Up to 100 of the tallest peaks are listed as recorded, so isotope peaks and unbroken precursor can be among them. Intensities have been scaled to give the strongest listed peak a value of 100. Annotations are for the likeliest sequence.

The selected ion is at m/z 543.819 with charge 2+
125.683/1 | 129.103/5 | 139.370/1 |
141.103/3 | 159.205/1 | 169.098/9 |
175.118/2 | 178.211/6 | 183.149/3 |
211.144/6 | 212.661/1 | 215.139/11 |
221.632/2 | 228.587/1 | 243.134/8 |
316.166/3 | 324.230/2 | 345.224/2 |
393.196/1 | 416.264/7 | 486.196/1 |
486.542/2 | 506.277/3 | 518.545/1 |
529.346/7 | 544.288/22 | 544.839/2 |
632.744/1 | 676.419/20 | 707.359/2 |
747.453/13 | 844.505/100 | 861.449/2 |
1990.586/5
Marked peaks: 175.12 (y1 +R) | 345.22 (y3 +GL) | 416.26 (y4 +A) | 529.35 (y5 +L) | 676.42 (y6 +F) | 747.45 (y7 +A) | 844.51 (y8 +P) | 243.13 (b2 +LE) | 215.14 (a2) | 141.10 (PA-CO internal) | 169.10 (PA internal) | 316.17 (PAF internal)
Interpretation: LEPAFLAGLR, probability 0.99
Mods: none; Chemical formula: C51H83N13O13; Explained intensity: 72%; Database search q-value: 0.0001; Precursor neutral mass: 1085.623 Da; Residues whose order the peaks leave open: L1-E2, G8-L9

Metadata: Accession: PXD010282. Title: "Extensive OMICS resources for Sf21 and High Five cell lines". The study covers Spodoptera frugiperda and Trichoplusia ni. Conditions of this sample: strain: High Five; material: cells; extract: tryptic peptides, high pH reversed-phase prefractionated; method: MaxQuant Andromeda peak list, HCD FTMS. The sample was digested using trypsin. Multiply charged fragments may be listed at their singly charged m/z, since the data were charge-deconvoluted.